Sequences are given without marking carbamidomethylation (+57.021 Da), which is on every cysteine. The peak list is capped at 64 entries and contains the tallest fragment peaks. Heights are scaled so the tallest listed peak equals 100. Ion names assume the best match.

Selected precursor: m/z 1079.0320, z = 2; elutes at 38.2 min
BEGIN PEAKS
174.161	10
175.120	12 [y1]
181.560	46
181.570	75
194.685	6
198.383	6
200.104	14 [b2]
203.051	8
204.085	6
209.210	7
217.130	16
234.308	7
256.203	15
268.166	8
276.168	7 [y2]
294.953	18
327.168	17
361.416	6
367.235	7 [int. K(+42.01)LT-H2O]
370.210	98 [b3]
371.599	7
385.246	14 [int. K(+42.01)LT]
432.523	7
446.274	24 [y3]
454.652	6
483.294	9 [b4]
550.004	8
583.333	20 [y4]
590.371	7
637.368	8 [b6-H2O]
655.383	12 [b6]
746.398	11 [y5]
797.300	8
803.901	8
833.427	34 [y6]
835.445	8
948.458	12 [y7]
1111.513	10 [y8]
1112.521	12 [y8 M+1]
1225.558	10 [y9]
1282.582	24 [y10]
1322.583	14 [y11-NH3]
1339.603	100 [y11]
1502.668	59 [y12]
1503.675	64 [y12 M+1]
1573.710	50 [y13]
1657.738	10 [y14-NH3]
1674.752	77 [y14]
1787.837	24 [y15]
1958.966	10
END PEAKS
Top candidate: AQK(+42.01)LTAYGGNYDSYHK(+42.01)TR
Estimated confidence: strong, 90%
Modifications: acetylation on K3 and acetylation on K16; Monoisotopic mass: 2156.0287 Da; Mass error: +9.6 ppm; Share of listed intensity explained: 70%; Bond coverage: 16 of 17; Protein's organism: Saccharomyces cerevisiae; Residues the ladder does not order: A1-Q2

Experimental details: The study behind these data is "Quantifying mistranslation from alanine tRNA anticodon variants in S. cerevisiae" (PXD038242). Sampled organism(s): Saccharomyces cerevisiae. Conditions of this sample: material: cells; medium: medium lacking leucine and uracil. The digestion used trypsin. Setup: Orbitrap Eclipse, HCD.